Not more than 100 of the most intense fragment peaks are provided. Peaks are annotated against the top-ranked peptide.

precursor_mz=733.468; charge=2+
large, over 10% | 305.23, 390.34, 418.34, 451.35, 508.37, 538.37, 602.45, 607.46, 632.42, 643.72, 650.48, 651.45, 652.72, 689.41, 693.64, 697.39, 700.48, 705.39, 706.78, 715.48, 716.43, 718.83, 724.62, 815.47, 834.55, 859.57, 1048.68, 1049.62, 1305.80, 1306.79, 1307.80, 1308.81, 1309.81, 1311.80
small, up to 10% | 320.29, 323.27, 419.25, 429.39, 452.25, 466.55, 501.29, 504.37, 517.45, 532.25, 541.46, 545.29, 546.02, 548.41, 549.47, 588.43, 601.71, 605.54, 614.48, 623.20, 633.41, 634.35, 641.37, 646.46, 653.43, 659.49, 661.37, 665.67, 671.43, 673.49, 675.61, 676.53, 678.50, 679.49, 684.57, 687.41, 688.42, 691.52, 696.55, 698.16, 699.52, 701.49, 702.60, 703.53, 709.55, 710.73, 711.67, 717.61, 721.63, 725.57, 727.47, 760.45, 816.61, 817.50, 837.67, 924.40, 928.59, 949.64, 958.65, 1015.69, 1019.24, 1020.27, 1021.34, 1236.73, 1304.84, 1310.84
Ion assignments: y1 +K[TMTpro] (451.35), y2 +G (508.37), y3 +V (607.46), y5 +QV (834.55), y6 +D (949.64), y7 +V (1048.68), b1 +[TMTpro]-I (418.34), b2 +V (517.45), b3 +D (632.42), b4 +Q (760.45), b5 +V (859.57), b6 +V (958.65), b7 +G (1015.69), y5-NH3 (817.50), b3-H2O (614.48), a1 (390.34), precursor-H2O 2+ (724.62), b1 M+1 (419.25), y1 M+1 (452.25), b3 M+1 (633.41), y7 M+1 (1049.62)
Candidate: [TMTpro]-IVDQVVGK[TMTpro] (confidence 99%)
Modified residues: a TMTpro tag on the N-terminus and a TMTpro tag on K8
Formula: C54[13C]14H118N12[15N]4O18
Calculated mass: 1464.9161 Da
Backbone bonds with an ion: 7 of 7
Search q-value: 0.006
Organism: Drosophila melanogaster
Neutral mass: 1464.921 Da

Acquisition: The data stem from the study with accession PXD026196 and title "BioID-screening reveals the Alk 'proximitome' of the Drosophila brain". Taxon: Drosophila melanogaster. Experimental condition: material: larval brain; extract: streptavidin pull-down of biotinylated proteins. Peptides were generated by digestion with trypsin. The measurements used Orbitrap Fusion Lumos as the mass spectrometer and CID for fragmentation. MS2 resolution: low (0.5 m/z tolerance).